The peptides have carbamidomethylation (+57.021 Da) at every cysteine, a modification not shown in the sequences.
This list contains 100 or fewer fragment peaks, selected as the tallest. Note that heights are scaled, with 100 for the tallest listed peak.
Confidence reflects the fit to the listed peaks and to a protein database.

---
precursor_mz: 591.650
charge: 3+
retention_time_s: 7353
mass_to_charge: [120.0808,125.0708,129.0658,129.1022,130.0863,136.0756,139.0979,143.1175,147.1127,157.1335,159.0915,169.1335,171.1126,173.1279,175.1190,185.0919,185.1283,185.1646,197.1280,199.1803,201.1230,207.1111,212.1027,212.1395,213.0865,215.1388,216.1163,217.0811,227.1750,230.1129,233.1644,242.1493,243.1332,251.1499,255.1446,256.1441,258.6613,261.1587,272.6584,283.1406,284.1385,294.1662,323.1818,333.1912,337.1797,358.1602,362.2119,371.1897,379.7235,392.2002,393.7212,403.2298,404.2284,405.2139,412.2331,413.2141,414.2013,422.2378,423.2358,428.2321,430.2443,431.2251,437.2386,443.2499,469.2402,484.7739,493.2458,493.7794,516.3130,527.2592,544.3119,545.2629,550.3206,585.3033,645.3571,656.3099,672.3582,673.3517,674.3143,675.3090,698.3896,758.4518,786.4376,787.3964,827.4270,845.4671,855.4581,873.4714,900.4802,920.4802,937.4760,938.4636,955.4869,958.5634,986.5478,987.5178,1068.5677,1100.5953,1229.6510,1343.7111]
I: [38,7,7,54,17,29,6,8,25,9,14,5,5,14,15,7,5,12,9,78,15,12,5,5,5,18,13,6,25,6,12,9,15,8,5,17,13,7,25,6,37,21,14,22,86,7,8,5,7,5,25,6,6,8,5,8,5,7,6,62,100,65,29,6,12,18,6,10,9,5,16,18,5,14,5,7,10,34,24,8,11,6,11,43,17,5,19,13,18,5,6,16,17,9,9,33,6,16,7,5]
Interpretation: RHHLELSLLEDPWK [0.99]
Molecular formula: C81H125N23O22; Calculated mass: 1771.9370 Da; Intensity explained: 71%; Cleavages seen: 11 of 13; Protein: GTPase Era, mitochondrial (ERAL1, O75616); Protein's organism: Homo sapiens; Observed mass: 1771.928 Da; Stretches of unproven order: R1-H2, E10-D11
Identified fragments: 129.1022 [y1-H2O+]; 130.0863 [y1-NH3+]; 147.1127 [y1+]; 159.0915 [imm. W]; 173.1279 [internal LS-CO]; 185.0919 [internal DP-CO]; 199.1803 [internal LL-CO]; 201.1230 [internal LS]; 207.1111 [b3-H2O++]; 213.0865 [internal DP]; 215.1388 [internal LE-CO]; 216.1163 [b3++]; 227.1750 [internal LL]; 243.1332 [internal LE]; 251.1499 [internal HL]; 256.1441 [internal PW-CO]; 272.6584 [b4++]; 284.1385 [internal PW]; 294.1662 [b2+]; 333.1912 [y2+]; 337.1797 [b5++]; 358.1602 [internal LED]; 393.7212 [b6++]; 403.2298 [a3+]; 412.2331 [y3-H2O+]; 413.2141 [b3-H2O+]; 414.2013 [b3-NH3+]; 428.2321 [b7-H2O++]; 430.2443 [y3+]; 431.2251 [b3+]; 437.2386 [b7++]; 443.2499 [internal LELS]; 484.7739 [b8-H2O++]; 493.7794 [b8++]; 516.3130 [a4+]; 527.2592 [y4-H2O+]; 544.3119 [b4+]; 550.3206 [b9++]; 645.3571 [a5+]; 672.3582 [b11++]; 673.3517 [b5+]; 674.3143 [y5+]; 786.4376 [b6+]; 787.3964 [y6+]; 845.4671 [a7+]; 855.4581 [b7-H2O+]; 873.4714 [b7+]; 900.4802 [y7+]; 986.5478 [b8+]; 987.5178 [y8+]; 1100.5953 [y9+]; 1343.7111 [b11+]

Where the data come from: The analysed material came from Homo sapiens. Recorded for this sample: run type: fraction series; strain: HEK293; material: cells; dose: 250 µg peptide; fraction: 05. Protein cleavage by trypsin. These are HCD spectra.